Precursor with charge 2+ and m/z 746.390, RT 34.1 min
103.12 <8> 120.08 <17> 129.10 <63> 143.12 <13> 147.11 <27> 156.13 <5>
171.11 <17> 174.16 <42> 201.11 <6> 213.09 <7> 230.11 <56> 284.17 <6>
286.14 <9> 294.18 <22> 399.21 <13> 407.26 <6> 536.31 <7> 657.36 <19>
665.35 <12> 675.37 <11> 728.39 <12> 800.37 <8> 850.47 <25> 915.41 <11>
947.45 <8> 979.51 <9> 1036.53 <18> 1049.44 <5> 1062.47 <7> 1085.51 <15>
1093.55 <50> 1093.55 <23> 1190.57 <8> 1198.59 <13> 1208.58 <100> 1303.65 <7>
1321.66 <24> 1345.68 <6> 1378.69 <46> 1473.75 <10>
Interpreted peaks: y1 147.11, y2 294.18, y4 536.31, y5 665.35, y7 850.47, y8 979.51, y9 1036.53, y10 1093.55, y11 1208.58, y12 1321.66, y13 1378.69, b2 171.11, b11 1085.51, b12 1198.59, b13 1345.68, y1-H2O 129.10, y11-H2O 1190.57, y12-H2O 1303.65, a2 143.12, F immonium 120.08
Top candidate: LGIDGGEGKEELFK
Certainty: secure
PTMs: none | Formula: C66H106N16O23 | Theoretical neutral mass: 1490.7617 Da

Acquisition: Proteins were proteolysed with trypsin.